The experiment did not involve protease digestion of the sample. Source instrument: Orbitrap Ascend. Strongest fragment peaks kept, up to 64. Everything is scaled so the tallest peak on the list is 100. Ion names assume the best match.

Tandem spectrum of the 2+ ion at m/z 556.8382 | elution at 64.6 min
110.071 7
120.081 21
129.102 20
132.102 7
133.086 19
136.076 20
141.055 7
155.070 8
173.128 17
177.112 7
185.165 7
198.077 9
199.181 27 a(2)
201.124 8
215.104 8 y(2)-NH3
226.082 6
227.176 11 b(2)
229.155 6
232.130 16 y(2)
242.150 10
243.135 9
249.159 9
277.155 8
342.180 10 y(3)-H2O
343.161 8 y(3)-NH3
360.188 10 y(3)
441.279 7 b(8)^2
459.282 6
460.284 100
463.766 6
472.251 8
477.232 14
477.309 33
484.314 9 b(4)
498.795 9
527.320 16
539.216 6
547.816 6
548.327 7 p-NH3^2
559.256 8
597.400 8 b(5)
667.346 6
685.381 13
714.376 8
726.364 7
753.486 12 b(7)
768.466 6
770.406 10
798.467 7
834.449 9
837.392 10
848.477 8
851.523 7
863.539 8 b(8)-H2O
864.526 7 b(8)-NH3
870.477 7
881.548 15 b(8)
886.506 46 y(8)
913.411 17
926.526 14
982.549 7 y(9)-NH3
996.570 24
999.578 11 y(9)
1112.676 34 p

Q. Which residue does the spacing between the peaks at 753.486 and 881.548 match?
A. The spacing comes out at 128.062. That corresponds to glutamine (Q), residue mass 128.059.

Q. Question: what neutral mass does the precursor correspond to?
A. Neutral mass = 2 × (m/z − 1.00728) = 1111.662 Da.

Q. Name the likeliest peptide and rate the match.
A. ILKEIGVQNV
How sure: 99%

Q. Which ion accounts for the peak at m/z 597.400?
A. mz=597.400; ion=b(5); description=the first 5 residues (ILKEI), charge 1+

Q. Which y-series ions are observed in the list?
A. y2, y3, y8 and y9.